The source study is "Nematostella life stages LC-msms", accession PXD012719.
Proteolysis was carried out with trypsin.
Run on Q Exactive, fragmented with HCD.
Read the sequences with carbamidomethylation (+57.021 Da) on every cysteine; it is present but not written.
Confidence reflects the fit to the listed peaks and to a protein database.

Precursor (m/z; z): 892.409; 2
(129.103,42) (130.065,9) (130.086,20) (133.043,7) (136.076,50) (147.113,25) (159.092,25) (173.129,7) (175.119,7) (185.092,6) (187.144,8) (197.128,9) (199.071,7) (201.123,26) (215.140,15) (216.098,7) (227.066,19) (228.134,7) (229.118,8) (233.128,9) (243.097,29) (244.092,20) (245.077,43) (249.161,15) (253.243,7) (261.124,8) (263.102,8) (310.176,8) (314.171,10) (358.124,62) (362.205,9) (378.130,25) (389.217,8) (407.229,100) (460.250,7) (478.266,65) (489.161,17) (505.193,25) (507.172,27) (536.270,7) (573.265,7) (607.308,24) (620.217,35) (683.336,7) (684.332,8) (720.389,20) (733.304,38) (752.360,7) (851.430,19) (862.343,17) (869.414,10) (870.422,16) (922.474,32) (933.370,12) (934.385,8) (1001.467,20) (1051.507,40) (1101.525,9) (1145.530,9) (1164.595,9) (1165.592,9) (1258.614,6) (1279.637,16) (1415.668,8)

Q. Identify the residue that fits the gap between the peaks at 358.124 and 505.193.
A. The observed gap, 147.069, agrees with the residue mass of phenylalanine (F), 147.068.

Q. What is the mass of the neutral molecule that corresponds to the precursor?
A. (m/z − 1.00728) × 2 = 1782.803 Da.

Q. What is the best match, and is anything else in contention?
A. [+42.0106]-AEDFDIEAMLEAPYK, probability 99%

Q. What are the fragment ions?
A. 129.103 y1-H2O; 130.086 y1-NH3; 136.076 immonium Y; 147.113 y1; 201.123 int. DI-CO; 227.066 int. ED-H2O; 229.118 int. DI; 233.128 int. PY-CO; 243.097 b2; 245.077 int. ED; 261.124 int. PY; 263.102 int. DF; 310.176 y2; 314.171 int. IEA; 358.124 b3; 378.130 int. DFD; 389.217 y3-H2O; 407.229 y3; 478.266 y4; 505.193 b4; 507.172 int. EDFD; 607.308 y5; 620.217 b5; 720.389 y6; 733.304 b6; 851.430 y7; 862.343 b7; 922.474 y8; 933.370 b8; 1051.507 y9; 1164.595 y10; 1165.592 y10 M+1; 1279.637 y11

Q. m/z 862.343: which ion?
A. The m/z 862.343 peak is b7, meaning the first 7 residues (AEDFDIE), charge 1+.